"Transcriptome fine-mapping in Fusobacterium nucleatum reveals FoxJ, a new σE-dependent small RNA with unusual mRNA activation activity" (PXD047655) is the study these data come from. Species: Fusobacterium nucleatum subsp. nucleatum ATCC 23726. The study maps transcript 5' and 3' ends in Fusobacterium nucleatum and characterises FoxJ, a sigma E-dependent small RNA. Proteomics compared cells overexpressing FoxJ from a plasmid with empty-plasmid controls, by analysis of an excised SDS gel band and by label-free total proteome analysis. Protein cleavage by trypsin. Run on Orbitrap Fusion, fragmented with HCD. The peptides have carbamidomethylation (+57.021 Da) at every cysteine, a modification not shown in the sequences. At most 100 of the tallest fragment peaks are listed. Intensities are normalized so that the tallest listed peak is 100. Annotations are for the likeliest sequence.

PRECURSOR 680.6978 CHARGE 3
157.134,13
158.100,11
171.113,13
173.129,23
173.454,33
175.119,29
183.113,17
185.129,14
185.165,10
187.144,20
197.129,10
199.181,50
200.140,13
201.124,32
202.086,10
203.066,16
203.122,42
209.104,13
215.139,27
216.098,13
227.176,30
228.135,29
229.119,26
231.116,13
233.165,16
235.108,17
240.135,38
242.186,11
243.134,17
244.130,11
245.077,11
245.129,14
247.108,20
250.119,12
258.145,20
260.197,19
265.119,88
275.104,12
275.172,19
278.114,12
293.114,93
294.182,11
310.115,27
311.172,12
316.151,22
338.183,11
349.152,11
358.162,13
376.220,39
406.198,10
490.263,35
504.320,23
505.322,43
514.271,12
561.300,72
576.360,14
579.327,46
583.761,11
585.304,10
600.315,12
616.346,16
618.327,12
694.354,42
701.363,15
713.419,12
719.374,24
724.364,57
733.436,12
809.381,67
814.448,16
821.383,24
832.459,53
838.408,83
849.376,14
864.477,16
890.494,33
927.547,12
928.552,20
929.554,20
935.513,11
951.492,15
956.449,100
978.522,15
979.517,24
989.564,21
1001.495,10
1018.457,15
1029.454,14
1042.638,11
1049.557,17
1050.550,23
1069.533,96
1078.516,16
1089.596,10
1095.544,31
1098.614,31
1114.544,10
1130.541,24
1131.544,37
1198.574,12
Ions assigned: a2 (200.14), y2-17 (201.12), b2 (228.14), y3-17 (258.15), y3 (275.17), internal NYA (349.15), y4 (376.22), y5 (490.26), y6 (561.30), b5-18 (600.32), b5 (618.33), b6-18 (701.36), b6 (719.37), y7 (724.36), b7-18 (814.45), y8-17 (821.38), b7 (832.46), y8 (838.41), y9 (951.49), y11-17 (1078.52), b10 (1089.60), y11 (1095.54)
Peptide call: LNDKFTLIGSLNYANTGAK (prob. 0.99)
Theoretical neutral mass: 2039.0688 Da
Bond coverage: 12 of 18
Protein match: Outer membrane protein transport protein, Ompp1/FadL/TodX family (HMPREF0397_0080, D5RA45)
Residues: 392-410
Species: Fusobacterium nucleatum
Order not fixed by the main ion series: L1-N2, D3-F5, G9-S10, G17-K19